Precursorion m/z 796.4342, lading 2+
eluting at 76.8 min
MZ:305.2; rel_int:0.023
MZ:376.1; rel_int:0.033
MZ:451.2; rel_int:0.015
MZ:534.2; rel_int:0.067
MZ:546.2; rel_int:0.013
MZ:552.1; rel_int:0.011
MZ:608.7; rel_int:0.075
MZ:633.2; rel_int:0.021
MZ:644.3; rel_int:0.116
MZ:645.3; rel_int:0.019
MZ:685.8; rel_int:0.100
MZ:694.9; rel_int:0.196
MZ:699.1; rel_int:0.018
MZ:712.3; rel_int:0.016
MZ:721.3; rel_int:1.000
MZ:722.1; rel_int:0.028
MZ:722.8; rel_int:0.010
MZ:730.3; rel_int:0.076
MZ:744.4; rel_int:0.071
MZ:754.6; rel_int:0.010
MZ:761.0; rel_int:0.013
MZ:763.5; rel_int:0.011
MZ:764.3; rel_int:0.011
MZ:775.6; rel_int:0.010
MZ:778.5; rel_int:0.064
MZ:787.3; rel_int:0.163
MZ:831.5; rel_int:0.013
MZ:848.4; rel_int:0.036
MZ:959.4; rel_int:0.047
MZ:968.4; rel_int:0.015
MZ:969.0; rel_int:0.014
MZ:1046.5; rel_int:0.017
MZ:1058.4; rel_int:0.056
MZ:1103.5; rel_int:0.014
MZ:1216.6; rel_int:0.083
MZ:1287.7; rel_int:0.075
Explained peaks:
m/z 305.2: y3
m/z 534.2: b3
m/z 546.2: y6
m/z 633.2: y7
m/z 744.4: b5
m/z 787.3: parent-H2O²⁺
m/z 848.4: y9
m/z 959.4: b7
m/z 1046.5: b8
m/z 1058.4: y11
m/z 1103.5: b9
m/z 1216.6: y13 or b10
m/z 1287.7: b11
Call: [+304.2071]-ASAPLSQSGLATAN - firm
Modified residues: a TMTpro tag on the N-terminus; Theoretical neutral mass: 1590.8538 Da; Precursor mass error: +0.0 ppm; Explained intensity: 27%; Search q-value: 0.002; Protein: KAT8 regulatory NSL complex subunit 2 (KANSL2, Q9H9L4); Location: 470-483; Termini: one end was not made by the enzyme

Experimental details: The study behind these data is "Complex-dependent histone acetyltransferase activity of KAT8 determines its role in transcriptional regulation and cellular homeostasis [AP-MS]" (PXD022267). Sample from Homo sapiens. Experimental condition: strain: THP-1; material: cells, anti-FLAG immunoprecipitate; treatment: anti-FLAG pull-down; mixed bait: parental, FLAG-KANSL2, FLAG-KANSL3, FLAG-KAT8. Digested with trypsin. MS2 spectra: CID, acquired on Orbitrap Fusion Lumos. Fragment tolerance: 0.5 m/z.